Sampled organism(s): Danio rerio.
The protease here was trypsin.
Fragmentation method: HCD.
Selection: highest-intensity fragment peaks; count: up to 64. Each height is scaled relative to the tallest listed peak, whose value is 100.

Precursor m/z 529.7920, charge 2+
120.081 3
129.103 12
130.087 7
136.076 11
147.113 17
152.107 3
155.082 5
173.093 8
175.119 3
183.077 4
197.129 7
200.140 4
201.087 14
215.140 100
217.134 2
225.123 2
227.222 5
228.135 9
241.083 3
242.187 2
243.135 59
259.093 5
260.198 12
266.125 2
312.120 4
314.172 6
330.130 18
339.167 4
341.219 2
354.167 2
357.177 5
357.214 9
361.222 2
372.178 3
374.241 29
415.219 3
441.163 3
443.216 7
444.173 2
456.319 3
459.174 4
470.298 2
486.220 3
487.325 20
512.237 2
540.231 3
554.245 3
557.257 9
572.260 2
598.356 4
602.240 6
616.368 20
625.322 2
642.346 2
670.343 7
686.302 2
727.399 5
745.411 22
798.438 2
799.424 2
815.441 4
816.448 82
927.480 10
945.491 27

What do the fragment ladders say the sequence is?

The precursor at m/z 529.7920 with charge 2+ has a neutral mass of 1057.569 Da.

From the C-terminus, the y series, with water plus one proton (19.018) as its origin:
y1 147.113: +128.095 = K
y2 260.198: +113.085 = L/I
y3 374.241: +114.043 = N
y4 487.325: +113.084 = L/I
y5 616.368: +129.043 = E
y6 745.411: +129.043 = E
y7 816.448: +71.037 = A
y8 945.491: +129.043 = E
Step from the last y ion to MH+: 113.09 = L/I

Reading from the N-terminal end, the b series starts at a proton (1.007):
b2 243.135: +242.128 = maybe E + L/I, or K + N; order not shown
b3 314.172: +71.037 = A
b4 443.216: +129.044 = E
b5 572.260: +129.044 = E

Calculated mass 1057.566 Da; matched peptide LEAEEINLK. These steps cannot tell L from I.

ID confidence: very strong
Matched peaks: 147.11 y1, 260.20 y2, 374.24 y3, 487.33 y4, 616.37 y5, 745.41 y6, 816.45 y7, 945.49 y8, 243.14 b2, 314.17 b3, 443.22 b4, 572.26 b5, 129.10 y1-H2O, 130.09 y1-NH3, 242.19 y2-H2O, 357.21 y3-NH3, 470.30 y4-NH3, 598.36 y5-H2O, 727.40 y6-H2O, 798.44 y7-H2O, 799.42 y7-NH3, 927.48 y8-H2O, 225.12 b2-H2O, 554.25 b5-H2O, 215.14 a2, 415.22 a4, 173.09 int. EA-CO, 183.08 int. EA-H2O, 200.14 int. IN-CO, 201.09 int. EA, 228.14 int. IN, 241.08 int. EE-H2O, 259.09 int. EE, 312.12 int. EAE-H2O, 330.13 int. EAE, 339.17 int. EIN-H2O, 341.22 int. INL, 354.17 int. EEI-H2O, 357.18 int. EIN, 372.18 int. EEI, 459.17 int. EAEE, 486.22 int. EEIN